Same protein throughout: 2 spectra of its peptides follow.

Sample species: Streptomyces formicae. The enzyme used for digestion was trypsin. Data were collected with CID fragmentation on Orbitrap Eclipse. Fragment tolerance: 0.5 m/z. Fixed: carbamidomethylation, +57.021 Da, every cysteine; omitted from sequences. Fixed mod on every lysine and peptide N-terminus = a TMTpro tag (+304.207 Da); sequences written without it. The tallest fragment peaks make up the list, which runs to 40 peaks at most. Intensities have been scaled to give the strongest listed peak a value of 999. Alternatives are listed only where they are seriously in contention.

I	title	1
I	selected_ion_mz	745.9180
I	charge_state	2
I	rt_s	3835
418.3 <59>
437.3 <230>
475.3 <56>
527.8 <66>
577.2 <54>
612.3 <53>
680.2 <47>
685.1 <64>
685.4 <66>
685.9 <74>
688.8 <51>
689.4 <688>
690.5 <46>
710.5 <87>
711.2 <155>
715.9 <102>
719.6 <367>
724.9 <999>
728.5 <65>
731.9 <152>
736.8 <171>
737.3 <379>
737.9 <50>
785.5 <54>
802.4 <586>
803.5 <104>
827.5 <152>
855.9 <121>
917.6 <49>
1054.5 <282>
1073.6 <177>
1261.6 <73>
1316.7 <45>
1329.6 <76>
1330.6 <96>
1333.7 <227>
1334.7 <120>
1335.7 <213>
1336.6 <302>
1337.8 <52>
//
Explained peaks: 437.3: y3+ +VYR, 802.4: y6+ +HID, 917.6: y7+ +D, 1073.6: y9+ +GV, 418.3: b1+ +L, 475.3: b2+ +G, 689.4: b4+ +VD, 1054.5: b7+ +HID, 527.8: b7++, 1316.7: b9+ +VY, 785.5: y6-NH3+, 737.3: precursor-H2O++, 690.5: b4+ isotope, 803.5: y6+ isotope
Proposed peptide: LGVDHIDVYR
P(correct): 0.99

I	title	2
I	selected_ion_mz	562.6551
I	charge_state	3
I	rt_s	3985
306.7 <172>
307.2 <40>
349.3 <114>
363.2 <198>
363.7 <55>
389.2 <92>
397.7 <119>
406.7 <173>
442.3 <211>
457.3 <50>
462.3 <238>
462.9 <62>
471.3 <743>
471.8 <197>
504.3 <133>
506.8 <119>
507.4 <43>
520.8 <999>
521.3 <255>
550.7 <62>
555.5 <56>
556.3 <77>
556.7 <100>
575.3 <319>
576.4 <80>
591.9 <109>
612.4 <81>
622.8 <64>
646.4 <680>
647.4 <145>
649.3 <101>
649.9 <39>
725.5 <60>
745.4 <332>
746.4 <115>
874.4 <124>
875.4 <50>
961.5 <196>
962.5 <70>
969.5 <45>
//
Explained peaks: 389.2: y3+ +TIR, 504.3: y4+ +D, 575.3: y5+ +A, 646.4: y6+ +A, 745.4: y7+ +V, 874.4: y8+ +E, 961.5: y9+ +S, 622.8: y12++ +IGL, 442.3: b1+ +H, 555.5: b2+ +I, 612.4: b3+ +G, 306.7: b3++, 725.5: b4+ +L, 363.2: b4++, 406.7: b5++ +S, 471.3: b6++ +E, 520.8: b7++ +V, 556.3: b8++ +A, 591.9: b9++ +A, 649.3: b10++ +D, 462.3: b6-H2O++, 576.4: y5+ isotope, 647.4: y6+ isotope, 746.4: y7+ isotope, 875.4: y8+ isotope, 962.5: y9+ isotope
Proposed peptide: HIGLSEVAADTIR
P(correct): 0.99

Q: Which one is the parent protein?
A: Aldo-keto reductase (KY5_2601, A0A291Q7E4).

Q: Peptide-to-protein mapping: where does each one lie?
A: LGVDHIDVYR (117-126), HIGLSEVAADTIR (154-166).

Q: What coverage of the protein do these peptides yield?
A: 23 of 338 residues (7%).